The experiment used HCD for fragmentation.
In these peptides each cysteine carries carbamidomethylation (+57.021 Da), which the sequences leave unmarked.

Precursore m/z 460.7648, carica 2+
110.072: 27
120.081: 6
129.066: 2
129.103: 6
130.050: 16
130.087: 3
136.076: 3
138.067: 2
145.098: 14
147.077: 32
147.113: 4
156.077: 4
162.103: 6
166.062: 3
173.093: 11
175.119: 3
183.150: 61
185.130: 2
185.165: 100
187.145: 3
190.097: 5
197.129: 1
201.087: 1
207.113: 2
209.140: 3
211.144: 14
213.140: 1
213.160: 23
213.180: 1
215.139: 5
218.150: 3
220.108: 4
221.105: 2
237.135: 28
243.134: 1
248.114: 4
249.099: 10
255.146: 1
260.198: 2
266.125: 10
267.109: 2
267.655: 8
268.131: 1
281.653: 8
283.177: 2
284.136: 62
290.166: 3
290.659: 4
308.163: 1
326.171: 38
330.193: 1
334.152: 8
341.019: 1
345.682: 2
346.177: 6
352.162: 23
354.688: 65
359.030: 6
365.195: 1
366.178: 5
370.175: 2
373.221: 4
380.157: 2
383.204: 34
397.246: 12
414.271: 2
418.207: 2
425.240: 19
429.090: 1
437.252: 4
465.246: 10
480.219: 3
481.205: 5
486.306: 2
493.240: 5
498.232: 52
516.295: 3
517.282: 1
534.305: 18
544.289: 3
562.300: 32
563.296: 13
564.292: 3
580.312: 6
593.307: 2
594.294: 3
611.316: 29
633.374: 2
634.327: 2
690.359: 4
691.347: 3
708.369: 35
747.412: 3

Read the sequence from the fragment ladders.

The precursor m/z of 460.7648 at charge 2+ translates to a neutral mass of 919.515 Da.

For the y series, read from the C-terminus and start from water plus a proton (19.018):
y1 147.077: +128.059 = Q
y2 284.136: +137.059 = H
y3 383.204: +99.068 = V
y4 498.232: +115.028 = D
y5 611.316: +113.084 = L/I
y6 708.369: +97.053 = P
Gap from the last y ion to MH+: 212.15 = possibly L/I + V (order not shown)

Reading, N- to C-terminus: [212.15 Da]PLDVHQ (unresolved stretches are given as masses). Any L could be I.

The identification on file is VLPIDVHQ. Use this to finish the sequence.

212.15: VL, 212.152 by calculation
The whole peptide comes to 919.513 Da, against 919.515 measured.

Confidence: 0.99
Fragment matches:
* 185.165 = a2
* 354.688 = y6++
* 284.136 = y2
* 183.150 = LP-CO internal
* 498.232 = y4
* 326.171 = PID internal
* 708.369 = y6
* 383.204 = y3
* 562.300 = PIDVH internal
* 147.077 = y1
* 611.316 = y5
* 237.135 = VH internal
* 110.072 = H immonium
* 213.160 = b2
* 352.162 = DVH internal
* 425.240 = PIDV internal
* 130.050 = y1-NH3
* 211.144 = LP internal
* 465.246 = IDVH internal
* 266.125 = y2-H2O
* 346.177 = y6-NH3++
* 481.205 = y4-NH3
* 366.178 = y3-NH3
* 690.359 = y6-H2O
* 480.219 = y4-H2O
* 594.294 = y5-NH3
* 691.347 = y6-NH3
* 209.140 = VH-CO internal
* 267.109 = y2-NH3
* 345.682 = y6-H2O++
* 593.307 = y5-H2O
* 129.066 = y1-H2O
* 365.195 = y3-H2O